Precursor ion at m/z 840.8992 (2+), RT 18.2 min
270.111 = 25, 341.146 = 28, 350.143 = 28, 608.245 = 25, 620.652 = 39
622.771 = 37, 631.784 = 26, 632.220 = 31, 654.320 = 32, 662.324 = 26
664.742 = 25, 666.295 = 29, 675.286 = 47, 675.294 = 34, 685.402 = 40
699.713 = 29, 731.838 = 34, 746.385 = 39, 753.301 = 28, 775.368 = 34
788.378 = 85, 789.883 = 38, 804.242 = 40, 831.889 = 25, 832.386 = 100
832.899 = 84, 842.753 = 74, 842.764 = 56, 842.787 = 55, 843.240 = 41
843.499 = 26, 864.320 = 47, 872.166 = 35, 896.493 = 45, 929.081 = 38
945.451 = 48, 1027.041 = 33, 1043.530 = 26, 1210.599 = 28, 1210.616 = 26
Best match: (+42.01)-ANENHGSPREGASLLS
Posterior probability: 90%
Monoisotopic mass: 1679.7863 Da
Precursor error: -1.5 ppm
Cleavages seen: 6 of 15
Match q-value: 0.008
Taxon: Mus musculus
Precursor neutral mass: 1679.784 Da
Residues the ladder does not order: A1-N4, G6-A12
Ions assigned: y12 (1210.62), b5 (608.25), b12^2+ (631.78), b13^2+ +S (675.29), b14^2+ +L (731.84), b15^2+ +L (788.38), y13-17^2+ (654.32), y15-18^2+ (775.37), b12-18^2+ (622.77), b13-18^2+ (666.30), parent-18^2+ (831.89), parent-17^2+ (832.39)

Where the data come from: Sample origin: Mus musculus. The sample: material: liver; extract: endogenous peptide extract. Sample preparation did not include digestion with a protease. Note that the instrument was timsTOF HT.